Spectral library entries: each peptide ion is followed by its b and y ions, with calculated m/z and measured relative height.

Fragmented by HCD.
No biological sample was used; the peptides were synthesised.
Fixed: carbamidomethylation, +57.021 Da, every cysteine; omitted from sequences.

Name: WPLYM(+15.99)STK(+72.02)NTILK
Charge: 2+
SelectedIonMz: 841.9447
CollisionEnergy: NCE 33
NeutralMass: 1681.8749
mz_values: [147.1128, 260.1969, 284.1393, 373.2809, 397.2234, 474.3286, 548.2626, 588.3715, 768.8920, 788.4876, 889.5353, 895.4019, 976.5673, 1095.5179, 1123.6028]
intensity_values: [100, 49, 15, 6, 29, 8, 7, 10, 5, 7, 10, 4, 16, 18, 7]
assignment: ["y1", "y2", "b2", "y3", "b3", "y4", "b8²⁺", "y5", "b12²⁺", "y6", "y7", "b7", "y8", "b8", "y9"]

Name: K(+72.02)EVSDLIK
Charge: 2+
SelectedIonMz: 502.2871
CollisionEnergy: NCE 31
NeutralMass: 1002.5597
mz_values: [147.1128, 260.1969, 316.1503, 330.1660, 337.7078, 373.2809, 429.2344, 488.3079, 516.2664, 575.3399, 631.2933, 674.4083, 744.3774, 803.4509]
intensity_values: [99, 30, 12, 63, 1, 18, 40, 6, 5, 41, 15, 100, 5, 44]
assignment: ["y1", "y2", "b5²⁺", "b2", "y6²⁺", "y3", "b3", "y4", "b4", "y5", "b5", "y6", "b6", "y7"]

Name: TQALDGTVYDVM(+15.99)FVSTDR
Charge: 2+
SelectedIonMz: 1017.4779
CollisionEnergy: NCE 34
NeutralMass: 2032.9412
mz_values: [175.1190, 230.1135, 301.1506, 478.2256, 577.2940, 724.3624, 871.3978, 970.4662, 1085.4932, 1248.5565, 1347.6249, 1505.6941, 1556.7301, 1733.8051]
intensity_values: [45, 100, 68, 34, 15, 13, 10, 17, 9, 23, 14, 10, 17, 7]
assignment: ["y1", "b2", "b3", "y4", "y5", "y6", "y7", "y8", "y9", "y10", "y11", "y13", "b14", "y15"]

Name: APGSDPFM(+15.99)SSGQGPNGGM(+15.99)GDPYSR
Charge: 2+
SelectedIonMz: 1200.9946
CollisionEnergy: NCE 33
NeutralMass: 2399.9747
mz_values: [169.0972, 175.1190, 262.1510, 425.2143, 428.1776, 522.2671, 694.3155, 1166.4895, 1223.5110]
intensity_values: [6, 13, 5, 4, 14, 100, 7, 8, 8]
assignment: ["b2", "y1", "y2", "y3", "b5", "y4", "y6", "y11", "y12"]

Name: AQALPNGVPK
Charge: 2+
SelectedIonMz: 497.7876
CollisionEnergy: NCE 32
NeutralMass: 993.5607
mz_values: [147.1128, 200.1030, 244.1656, 271.1401, 306.1792, 343.2340, 362.7213, 384.2242, 398.2398, 400.2554, 481.2769, 514.2984, 595.3198, 611.3511, 724.4352, 751.4097, 795.4723, 848.4625]
intensity_values: [13, 100, 47, 87, 8, 4, 1, 3, 1, 3, 5, 2, 1, 91, 24, 3, 67, 1]
assignment: ["y1", "b2", "y2", "b3", "y6²⁺", "y3", "y7²⁺", "b4", "y8²⁺", "y4", "b5", "y5", "b6", "y6", "y7", "b8", "y8", "b9"]

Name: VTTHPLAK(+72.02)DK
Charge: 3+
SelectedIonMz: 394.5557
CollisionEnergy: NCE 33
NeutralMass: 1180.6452
mz_values: [147.1128, 201.1234, 262.1397, 372.2185, 440.7480, 462.2558, 491.2718, 533.2930, 541.7957, 646.3770, 743.4298, 880.4887]
intensity_values: [6, 3, 14, 9, 11, 25, 1, 36, 2, 19, 100, 3]
assignment: ["y1", "b2", "y2", "y6²⁺", "y7²⁺", "y3", "y8²⁺", "y4", "y9²⁺", "y5", "y6", "y7"]

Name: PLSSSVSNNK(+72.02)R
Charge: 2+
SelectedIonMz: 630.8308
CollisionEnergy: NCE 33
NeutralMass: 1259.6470
mz_values: [175.1190, 211.1441, 298.1761, 375.2350, 385.2082, 438.7303, 472.2402, 482.2463, 489.2780, 525.7623, 571.3086, 582.3044, 603.3209, 690.3529, 789.4213, 876.4534, 886.4265, 963.4854, 1050.5175, 1163.6014]
intensity_values: [5, 23, 12, 2, 2, 1, 2, 1, 2, 1, 1, 1, 5, 29, 14, 19, 1, 26, 100, 22]
assignment: ["y1", "b2", "b3", "y2", "b4", "y7²⁺", "b5", "y8²⁺", "y3", "y9²⁺", "b6", "y10²⁺", "y4", "y5", "y6", "y7", "b9", "y8", "y9", "y10"]

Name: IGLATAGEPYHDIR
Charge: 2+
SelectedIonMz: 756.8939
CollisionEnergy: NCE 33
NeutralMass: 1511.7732
mz_values: [171.1128, 175.1190, 284.1969, 288.2030, 403.2299, 800.4050, 929.4476, 986.4690, 1057.5061, 1158.5538, 1229.5909]
intensity_values: [25, 49, 37, 65, 10, 100, 14, 75, 52, 60, 29]
assignment: ["b2", "y1", "b3", "y2", "y3", "y6", "y7", "y8", "y9", "y10", "y11"]

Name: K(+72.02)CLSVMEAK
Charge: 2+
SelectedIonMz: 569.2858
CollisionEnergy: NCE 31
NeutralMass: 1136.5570
mz_values: [147.1128, 218.1499, 347.1925, 361.1540, 474.2381, 478.2330, 561.2701, 577.3014, 660.3385, 664.3334, 777.4175, 920.4216, 937.4482]
intensity_values: [38, 100, 11, 1, 2, 15, 2, 8, 1, 31, 60, 1, 4]
assignment: ["y1", "y2", "y3", "b2", "b3", "y4", "b4", "y5", "b5", "y6", "y7", "b7", "y8"]